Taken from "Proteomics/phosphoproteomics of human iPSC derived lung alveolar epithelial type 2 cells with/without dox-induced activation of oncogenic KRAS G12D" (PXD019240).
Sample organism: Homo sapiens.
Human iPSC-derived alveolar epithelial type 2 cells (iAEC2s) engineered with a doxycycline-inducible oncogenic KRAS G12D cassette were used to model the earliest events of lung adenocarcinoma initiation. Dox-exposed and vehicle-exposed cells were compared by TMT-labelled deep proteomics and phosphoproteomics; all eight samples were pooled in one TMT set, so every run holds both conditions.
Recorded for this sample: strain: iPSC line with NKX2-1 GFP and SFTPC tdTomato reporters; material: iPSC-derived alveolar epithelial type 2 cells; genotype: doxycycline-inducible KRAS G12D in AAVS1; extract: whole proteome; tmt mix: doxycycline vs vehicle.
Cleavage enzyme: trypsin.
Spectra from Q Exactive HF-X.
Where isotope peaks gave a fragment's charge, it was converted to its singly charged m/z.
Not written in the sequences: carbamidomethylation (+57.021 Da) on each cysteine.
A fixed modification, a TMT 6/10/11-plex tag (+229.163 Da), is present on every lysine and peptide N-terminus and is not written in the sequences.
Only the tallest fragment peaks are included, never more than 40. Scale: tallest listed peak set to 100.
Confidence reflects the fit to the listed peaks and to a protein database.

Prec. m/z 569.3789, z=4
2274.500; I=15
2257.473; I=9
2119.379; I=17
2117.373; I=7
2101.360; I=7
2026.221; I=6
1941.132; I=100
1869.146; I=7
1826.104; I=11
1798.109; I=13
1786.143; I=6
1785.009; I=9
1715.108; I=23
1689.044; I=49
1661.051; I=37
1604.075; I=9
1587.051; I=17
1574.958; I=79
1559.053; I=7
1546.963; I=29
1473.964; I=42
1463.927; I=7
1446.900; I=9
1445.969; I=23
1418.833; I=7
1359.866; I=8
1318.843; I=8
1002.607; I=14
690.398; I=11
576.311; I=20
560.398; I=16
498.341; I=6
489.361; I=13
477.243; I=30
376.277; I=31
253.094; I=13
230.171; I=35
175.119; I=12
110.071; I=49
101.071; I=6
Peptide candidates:
- IKLKSSELQAIK, almost certain, 99%
Modifications: only the fixed ones
Calculated monoisotopic mass: 2273.4858 Da
Intensity explained: 29%
Protein: RNA-binding protein Raly (RALY, Q9UKM9)
Protein positions: 180-191
Protein's organism: Homo sapiens
Residues whose order the peaks leave open: I1-E7
Fragment assignments:
y(1)	376.277
y(2)	489.361
y(3)	560.398
b(7)	1473.964
b(8)	1587.051
b(9)	1715.108
b(10)	1786.143
a(7)	1445.969
a(8)	1559.053
parent	2274.500
Imm-Q	101.071
cleaved tag	230.171